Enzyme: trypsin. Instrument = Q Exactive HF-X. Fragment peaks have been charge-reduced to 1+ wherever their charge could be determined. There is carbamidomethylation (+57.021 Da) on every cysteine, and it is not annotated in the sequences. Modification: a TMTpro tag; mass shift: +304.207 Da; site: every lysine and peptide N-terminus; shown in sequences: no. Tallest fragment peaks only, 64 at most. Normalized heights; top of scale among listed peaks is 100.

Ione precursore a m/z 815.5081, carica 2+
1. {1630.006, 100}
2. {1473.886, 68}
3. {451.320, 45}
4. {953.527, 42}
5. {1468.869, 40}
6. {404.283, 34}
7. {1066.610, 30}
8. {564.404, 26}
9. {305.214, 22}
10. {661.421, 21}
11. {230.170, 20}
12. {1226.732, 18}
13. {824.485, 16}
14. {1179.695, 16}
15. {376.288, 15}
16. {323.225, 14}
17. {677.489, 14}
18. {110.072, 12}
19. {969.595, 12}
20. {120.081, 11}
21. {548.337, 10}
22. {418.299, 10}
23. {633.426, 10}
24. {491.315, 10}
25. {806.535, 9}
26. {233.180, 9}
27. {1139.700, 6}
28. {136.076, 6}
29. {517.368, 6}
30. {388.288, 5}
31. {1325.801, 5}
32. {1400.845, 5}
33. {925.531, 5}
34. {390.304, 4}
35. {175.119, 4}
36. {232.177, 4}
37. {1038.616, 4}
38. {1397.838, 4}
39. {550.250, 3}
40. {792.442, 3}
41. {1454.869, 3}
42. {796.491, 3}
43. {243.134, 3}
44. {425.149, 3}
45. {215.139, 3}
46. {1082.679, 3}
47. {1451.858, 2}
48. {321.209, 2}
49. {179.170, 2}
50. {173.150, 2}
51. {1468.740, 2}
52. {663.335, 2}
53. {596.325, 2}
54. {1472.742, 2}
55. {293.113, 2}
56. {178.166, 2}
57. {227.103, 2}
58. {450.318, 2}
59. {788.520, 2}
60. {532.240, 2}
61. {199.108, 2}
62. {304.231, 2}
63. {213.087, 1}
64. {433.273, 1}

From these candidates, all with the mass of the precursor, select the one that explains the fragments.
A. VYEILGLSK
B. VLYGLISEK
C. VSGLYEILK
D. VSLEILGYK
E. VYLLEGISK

Answer: C
How many b and y ions does each candidate match? 4 for A, 5 for B, 16 for C, 6 for D and 4 for E.

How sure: 99%
Ions assigned:
mz,ion
136.076,imm. Y
215.139,internal EI-CO
243.134,internal EI
293.113,internal YE
305.214,intact tag
376.288,a1
404.283,b1
451.320,y1
491.315,b2
548.337,b3
564.404,y2
633.426,a4
661.421,b4
677.489,y3
788.520,y4-H2O
796.491,a5
806.535,y4
824.485,b5
925.531,a6
953.527,b6
969.595,y5
1038.616,a7
1066.610,b7
1082.679,y6
1139.700,y7
1179.695,b8
1226.732,y8
1630.006,precursor